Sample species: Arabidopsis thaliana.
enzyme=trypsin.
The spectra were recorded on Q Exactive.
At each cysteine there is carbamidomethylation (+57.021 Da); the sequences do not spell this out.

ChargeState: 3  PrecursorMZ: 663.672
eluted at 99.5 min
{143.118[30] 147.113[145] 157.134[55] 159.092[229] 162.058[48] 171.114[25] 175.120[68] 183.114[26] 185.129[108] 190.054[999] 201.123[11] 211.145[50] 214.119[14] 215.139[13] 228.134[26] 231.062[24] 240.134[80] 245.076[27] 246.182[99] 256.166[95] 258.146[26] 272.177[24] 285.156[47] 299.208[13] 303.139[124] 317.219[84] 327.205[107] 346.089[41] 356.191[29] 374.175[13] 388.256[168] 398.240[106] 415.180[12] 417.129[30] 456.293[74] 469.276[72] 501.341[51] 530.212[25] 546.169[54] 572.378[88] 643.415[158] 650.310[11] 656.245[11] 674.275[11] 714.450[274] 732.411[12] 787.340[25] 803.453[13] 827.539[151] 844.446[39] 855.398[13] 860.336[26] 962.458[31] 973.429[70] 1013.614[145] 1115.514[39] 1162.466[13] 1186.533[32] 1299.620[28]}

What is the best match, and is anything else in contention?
{"[+42.0106]-M[+15.9949]IADDDEKWLAAAIAAVK": 0.99}

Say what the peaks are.
int. AV-CO = 143.118 | y1+ = 147.113 | int. IA-CO = 157.134 | immonium W = 159.092 | a1+ = 162.058 | int. AV = 171.114 | int. IA = 185.129 | b1+ = 190.054 | int. AAA = 214.119 | int. DD = 231.062 | int. EK-H2O = 240.134 | int. DE = 245.076 | y2+ = 246.182 | int. LAA = 256.166 | int. EK = 258.146 | y3-H2O+ = 299.208 | b2+ = 303.139 | y3+ = 317.219 | int. LAAA = 327.205 | int. DDD = 346.089 | b3+ = 374.175 | y4+ = 388.256 | int. IADD = 415.180 | int. ADDD = 417.129 | y5+ = 501.341 | y6+ = 572.378 | y7+ = 643.415 | y8+ = 714.450 | y9+ = 827.539 | y10+ = 1013.614 | b9+ = 1162.466

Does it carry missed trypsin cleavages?
1 found, after K8.